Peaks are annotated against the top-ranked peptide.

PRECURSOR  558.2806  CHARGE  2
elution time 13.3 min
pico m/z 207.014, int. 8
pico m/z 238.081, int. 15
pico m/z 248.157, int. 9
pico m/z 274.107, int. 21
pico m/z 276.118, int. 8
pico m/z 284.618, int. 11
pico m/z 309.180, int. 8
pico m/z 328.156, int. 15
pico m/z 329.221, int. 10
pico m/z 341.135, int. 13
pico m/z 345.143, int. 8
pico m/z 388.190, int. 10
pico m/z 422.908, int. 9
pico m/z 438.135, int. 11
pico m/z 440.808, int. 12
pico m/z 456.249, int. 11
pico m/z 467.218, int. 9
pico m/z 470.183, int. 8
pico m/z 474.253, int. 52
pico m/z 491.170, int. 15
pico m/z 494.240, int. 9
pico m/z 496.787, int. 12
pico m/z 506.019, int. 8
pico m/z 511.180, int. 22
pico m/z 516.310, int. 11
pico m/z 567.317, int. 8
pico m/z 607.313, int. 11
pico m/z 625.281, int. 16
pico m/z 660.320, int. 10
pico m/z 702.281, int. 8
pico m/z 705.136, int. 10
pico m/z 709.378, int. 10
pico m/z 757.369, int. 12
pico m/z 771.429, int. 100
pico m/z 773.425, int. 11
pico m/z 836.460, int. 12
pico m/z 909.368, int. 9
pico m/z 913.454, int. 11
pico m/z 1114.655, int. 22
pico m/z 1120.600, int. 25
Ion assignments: y2 = 248.157, y4 = 474.253, y7 = 771.429, b3 = 274.107, b4 = 345.143, y4-H2O = 456.249
Match: EGSAPSLPETK [0.90]
Modifications: none | Chemical formula: C47H78N12O19 | Theoretical neutral mass: 1114.5506 Da | Explained intensity: 33% | Measured neutral mass: 1114.547 Da

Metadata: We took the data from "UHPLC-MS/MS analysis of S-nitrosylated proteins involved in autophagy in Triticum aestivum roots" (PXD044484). Taxonomy: Triticum aestivum. Conditions of this sample: strain: Kazanskaya Yubileinaya; material: root tips; extract: water-soluble proteins, in-gel trypsin digest of excised gel band. The digesting enzyme was trypsin. The instrument used was timsTOF Pro 2.